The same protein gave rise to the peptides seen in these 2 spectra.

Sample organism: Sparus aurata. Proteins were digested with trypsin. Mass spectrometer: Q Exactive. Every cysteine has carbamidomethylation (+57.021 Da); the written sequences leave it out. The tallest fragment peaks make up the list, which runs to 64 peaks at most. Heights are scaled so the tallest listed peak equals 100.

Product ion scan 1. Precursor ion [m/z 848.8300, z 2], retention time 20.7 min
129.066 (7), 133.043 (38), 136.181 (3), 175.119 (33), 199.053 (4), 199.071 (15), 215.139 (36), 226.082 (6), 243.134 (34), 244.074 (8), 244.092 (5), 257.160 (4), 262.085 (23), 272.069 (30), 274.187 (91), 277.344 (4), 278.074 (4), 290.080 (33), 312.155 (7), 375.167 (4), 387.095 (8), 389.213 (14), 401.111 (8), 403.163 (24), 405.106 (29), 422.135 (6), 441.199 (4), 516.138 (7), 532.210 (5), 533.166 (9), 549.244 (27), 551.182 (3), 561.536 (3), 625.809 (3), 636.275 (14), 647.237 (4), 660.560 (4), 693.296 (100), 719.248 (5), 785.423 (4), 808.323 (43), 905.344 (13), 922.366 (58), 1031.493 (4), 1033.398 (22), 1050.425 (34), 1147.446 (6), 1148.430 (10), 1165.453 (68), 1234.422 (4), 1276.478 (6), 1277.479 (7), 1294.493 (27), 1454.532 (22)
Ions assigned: 175.119 -> y1, 274.187 -> y2, 389.213 -> y3, 549.244 -> y4, 636.275 -> y5, 693.296 -> y6, 808.323 -> y7, 922.366 -> y8, 1050.425 -> y9, 1165.453 -> y10, 1294.493 -> y11, 1454.532 -> y12, 243.134 -> b2, 403.163 -> b3, 532.210 -> b4, 647.237 -> b5, 257.160 -> y2-NH3, 905.344 -> y8-NH3, 1033.398 -> y9-NH3, 1147.446 -> y10-H2O, 1276.478 -> y11-H2O, 1277.479 -> y11-NH3, 719.248 -> y12-NH3++, 215.139 -> a2, 375.167 -> a3, 244.092 -> int DQ, 262.085 -> int EC-CO, 272.069 -> int EC-H2O, 290.080 -> int EC, 387.095 -> int CED-H2O, 405.106 -> int CED, 533.166 -> int CEDQ, 133.043 -> immonium C(cam)
Rank 1: IECEDQNDGSCDVR - 0.99

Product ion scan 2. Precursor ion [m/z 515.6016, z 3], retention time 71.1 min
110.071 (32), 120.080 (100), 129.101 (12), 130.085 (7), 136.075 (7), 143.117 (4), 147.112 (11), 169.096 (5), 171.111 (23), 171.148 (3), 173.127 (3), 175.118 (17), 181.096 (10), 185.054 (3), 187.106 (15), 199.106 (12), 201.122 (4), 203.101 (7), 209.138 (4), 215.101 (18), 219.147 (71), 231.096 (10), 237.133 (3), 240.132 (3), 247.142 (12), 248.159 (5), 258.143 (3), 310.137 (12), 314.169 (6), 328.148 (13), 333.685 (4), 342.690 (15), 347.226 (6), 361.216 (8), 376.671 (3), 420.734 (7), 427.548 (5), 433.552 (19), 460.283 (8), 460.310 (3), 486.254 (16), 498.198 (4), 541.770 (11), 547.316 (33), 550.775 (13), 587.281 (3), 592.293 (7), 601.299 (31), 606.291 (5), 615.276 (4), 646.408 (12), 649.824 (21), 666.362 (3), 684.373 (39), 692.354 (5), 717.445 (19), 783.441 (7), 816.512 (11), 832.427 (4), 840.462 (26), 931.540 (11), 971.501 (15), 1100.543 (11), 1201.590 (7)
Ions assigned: 175.118 -> y1, 361.216 -> y3, 460.283 -> y4, 547.316 -> y5, 684.373 -> y6, 342.690 -> y6++, 783.441 -> y7, 840.462 -> y8, 420.734 -> y8++, 971.501 -> y9, 486.254 -> y9++, 1100.543 -> y10, 550.775 -> y10++, 1201.590 -> y11, 601.299 -> y11++, 649.824 -> y12++, 433.552 -> y12+++, 247.142 -> b2, 666.362 -> y6-H2O, 333.685 -> y6-H2O++, 541.770 -> y10-H2O++, 592.293 -> y11-H2O++, 219.147 -> a2, 169.096 -> int SV-H2O, 171.111 -> int PT-CO, 181.096 -> int PT-H2O, 187.106 -> int SV, 199.106 -> int PT, 203.101 -> int TE-CO, 209.138 -> int VH-CO, 231.096 -> int TE, 237.133 -> int VH, 310.137 -> int PTE-H2O, 328.148 -> int PTE, 615.276 -> int PTEMGV, 110.071 -> immonium H, 120.080 -> immonium F
Rank 1: FVPTEMGVHSVSVR - 0.99

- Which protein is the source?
  Filamin B (FLNB, A0A671XTP3).